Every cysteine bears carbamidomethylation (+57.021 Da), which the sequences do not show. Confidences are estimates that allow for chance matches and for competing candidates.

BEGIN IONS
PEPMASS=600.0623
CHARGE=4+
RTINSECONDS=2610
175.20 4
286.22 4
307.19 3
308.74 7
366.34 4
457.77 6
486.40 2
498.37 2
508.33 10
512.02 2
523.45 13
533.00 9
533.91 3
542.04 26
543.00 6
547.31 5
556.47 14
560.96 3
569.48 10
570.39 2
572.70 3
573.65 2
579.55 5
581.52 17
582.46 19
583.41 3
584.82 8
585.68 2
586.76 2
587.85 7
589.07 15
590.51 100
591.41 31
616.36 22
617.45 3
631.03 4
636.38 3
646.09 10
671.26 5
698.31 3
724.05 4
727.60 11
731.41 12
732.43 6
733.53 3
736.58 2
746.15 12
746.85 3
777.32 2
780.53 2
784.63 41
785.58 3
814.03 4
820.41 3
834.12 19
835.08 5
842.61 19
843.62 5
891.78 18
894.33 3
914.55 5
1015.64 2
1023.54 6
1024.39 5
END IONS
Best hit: FYFRPARPALAYNVDPNVMR
Reliability: 99%
PTMs: none | Formula: C111H165N31O27S | Mass error: -0.5 ppm | Share of listed intensity explained: 29% | Bond coverage: 6 of 19 | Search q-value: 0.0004 | Protein match: KOW domain-containing protein (Tb03.30P12.320, Q57ZE0) | Species: Trypanosoma brucei | Observed mass: 2396.220 Da | Residues the ladder does not order: F1-A11, P16-M19
Peak annotations: 175.20 -> y1, 523.45 -> b13+++, 556.47 -> b14+++, 616.36 -> y5, 617.45 -> y5 isotope, 646.09 -> b11++, 727.60 -> b12++, 731.41 -> y6, 732.43 -> y6 isotope, 784.63 -> b13++, 834.12 -> b14++, 891.78 -> b15++

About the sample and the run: The origin of the sample is Trypanosoma brucei brucei TREU927. The sample: strain: TREU927; material: affinity-purified mitoribosomal small subunit assembly intermediate. Proteins were subjected to digestion with trypsin. Acquisition was done on LTQ Orbitrap Elite. Fragment m/z values are accurate only to about 0.5.